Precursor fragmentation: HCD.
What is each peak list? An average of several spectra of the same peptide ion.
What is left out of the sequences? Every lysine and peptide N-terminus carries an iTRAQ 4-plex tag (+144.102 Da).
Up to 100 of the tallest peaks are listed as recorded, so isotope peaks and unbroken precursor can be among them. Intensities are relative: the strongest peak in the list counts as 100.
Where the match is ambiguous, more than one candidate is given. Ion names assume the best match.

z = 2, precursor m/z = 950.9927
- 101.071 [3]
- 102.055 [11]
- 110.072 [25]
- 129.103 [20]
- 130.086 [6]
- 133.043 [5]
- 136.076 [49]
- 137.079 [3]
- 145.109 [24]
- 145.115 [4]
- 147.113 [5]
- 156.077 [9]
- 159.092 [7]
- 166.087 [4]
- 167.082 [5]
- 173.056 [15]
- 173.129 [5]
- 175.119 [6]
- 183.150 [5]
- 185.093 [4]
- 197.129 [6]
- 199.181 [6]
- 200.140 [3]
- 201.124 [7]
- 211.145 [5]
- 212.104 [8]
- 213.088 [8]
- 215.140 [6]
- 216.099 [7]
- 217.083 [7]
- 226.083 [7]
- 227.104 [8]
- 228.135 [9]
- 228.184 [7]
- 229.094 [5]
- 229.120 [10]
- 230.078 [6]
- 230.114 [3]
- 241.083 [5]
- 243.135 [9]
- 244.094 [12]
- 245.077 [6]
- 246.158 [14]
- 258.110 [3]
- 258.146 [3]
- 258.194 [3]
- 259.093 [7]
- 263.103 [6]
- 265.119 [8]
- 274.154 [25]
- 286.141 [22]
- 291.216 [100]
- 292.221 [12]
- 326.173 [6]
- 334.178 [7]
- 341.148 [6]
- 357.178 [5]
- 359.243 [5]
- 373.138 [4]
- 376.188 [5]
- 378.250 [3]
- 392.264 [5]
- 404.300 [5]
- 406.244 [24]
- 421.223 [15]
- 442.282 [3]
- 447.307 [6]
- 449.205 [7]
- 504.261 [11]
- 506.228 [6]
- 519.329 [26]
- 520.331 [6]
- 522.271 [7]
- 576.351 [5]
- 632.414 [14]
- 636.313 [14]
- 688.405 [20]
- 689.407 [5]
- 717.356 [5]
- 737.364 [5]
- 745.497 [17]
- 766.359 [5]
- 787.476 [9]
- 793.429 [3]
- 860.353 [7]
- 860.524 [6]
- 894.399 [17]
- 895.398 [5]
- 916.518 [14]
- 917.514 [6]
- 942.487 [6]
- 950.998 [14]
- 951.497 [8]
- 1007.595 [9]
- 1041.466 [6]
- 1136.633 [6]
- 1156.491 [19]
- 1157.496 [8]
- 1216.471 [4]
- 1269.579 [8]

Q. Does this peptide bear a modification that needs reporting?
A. Negative.

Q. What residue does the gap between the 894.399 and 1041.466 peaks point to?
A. A gap of 147.067 fits phenylalanine (F), residue mass 147.068.

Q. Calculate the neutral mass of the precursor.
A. 1899.971 Da = 2 × (m/z − 1.00728).

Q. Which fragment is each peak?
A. y1 +K = 291.216, y2 +D = 406.244, y3 +I = 519.329, y4 +I = 632.414, y5 +L = 745.497, y6 +D = 860.524, y7 +F = 1007.595, y8 +E = 1136.633, b1 +E = 274.154, b2 +F = 421.223, b3 +T = 522.271, b4 +N = 636.313, b6 +EE = 894.399, b7 +F = 1041.466, b8 +D = 1156.491, b9 +L = 1269.579, b3-18 = 504.261, a1 = 246.158, p-17(2+) = 942.487, p(2+) = 950.998, int. NEE = 373.138, int. FDL = 376.188, imm(E) = 102.055, whole tag = 145.109, y1 13C = 292.221, y3 13C = 520.331, b6 13C = 895.398, p(2+) 13C = 951.497, b8 13C = 1157.496

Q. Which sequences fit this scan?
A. EFTNEEFDLIIDK
Reliability: 99%